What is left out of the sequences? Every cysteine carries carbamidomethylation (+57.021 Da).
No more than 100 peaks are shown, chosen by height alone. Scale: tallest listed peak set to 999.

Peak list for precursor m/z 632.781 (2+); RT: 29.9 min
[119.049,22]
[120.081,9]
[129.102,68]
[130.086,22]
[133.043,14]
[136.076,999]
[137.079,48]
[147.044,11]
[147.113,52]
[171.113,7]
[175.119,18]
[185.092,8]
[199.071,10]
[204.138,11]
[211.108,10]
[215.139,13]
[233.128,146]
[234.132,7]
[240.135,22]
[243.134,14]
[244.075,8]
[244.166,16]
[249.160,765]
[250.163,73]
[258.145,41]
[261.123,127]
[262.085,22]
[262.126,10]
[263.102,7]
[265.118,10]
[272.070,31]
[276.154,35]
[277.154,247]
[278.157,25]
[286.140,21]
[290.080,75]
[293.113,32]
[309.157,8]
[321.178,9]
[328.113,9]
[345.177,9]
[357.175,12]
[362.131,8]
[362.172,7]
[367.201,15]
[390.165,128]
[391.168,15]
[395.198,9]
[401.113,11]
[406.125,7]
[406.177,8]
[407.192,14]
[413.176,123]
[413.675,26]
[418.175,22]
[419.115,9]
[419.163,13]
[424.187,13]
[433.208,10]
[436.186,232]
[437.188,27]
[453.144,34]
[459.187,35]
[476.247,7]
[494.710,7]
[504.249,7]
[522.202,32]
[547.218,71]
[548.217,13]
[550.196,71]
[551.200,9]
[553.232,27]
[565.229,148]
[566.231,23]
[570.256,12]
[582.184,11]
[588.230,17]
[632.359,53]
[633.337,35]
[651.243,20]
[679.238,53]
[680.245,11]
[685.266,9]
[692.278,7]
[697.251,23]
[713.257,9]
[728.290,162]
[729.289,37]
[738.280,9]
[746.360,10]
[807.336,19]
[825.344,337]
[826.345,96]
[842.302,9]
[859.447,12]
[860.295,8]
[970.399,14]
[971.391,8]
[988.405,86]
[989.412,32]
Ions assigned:
147.113  y1
276.154  y2
436.186  y3
565.229  y4
728.290  y5
825.344  y6
413.176  y6++
988.405  y7
494.710  y7++
277.154  b2
129.102  y1-H2O
130.086  y1-NH3
258.145  y2-H2O
418.175  y3-H2O
419.163  y3-NH3
547.218  y4-H2O
807.336  y6-H2O
970.399  y7-H2O
249.160  a2
233.128  YP-CO internal
261.123  YP internal
262.085  EC-CO internal
265.118  YE-CO internal
272.070  EC-H2O internal
290.080  EC internal
293.113  YE internal
390.165  PYE internal
424.187  YPY internal
453.144  YEC internal
550.196  PYEC internal
553.232  YPYE internal
582.184  YECE internal
679.238  PYECE internal
133.043  immonium C(cam)
136.076  immonium Y
137.079  immonium Y 13C
234.132  YP-CO internal 13C
250.163  a2 13C
262.126  YP internal 13C
278.157  b2 13C
391.168  PYE internal 13C
413.675  y6++ 13C
437.188  y3 13C
548.217  y4-H2O 13C
551.200  PYEC internal 13C
566.231  y4 13C
680.245  PYECE internal 13C
729.289  y5 13C
826.345  y6 13C
989.412  y7 13C
What it could be:
1. YLYPYECEK - secure, 99%
Mods: only the fixed ones
Molecular formula: C59H81N11O18S
Cleavages seen: 7 of 8
Neutral mass: 1263.547 Da
Order not shown by the fragments: Y1-L2

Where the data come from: The sample: run type: standard. Fragmentation type: HCD. Origin: chemical peptide synthesis.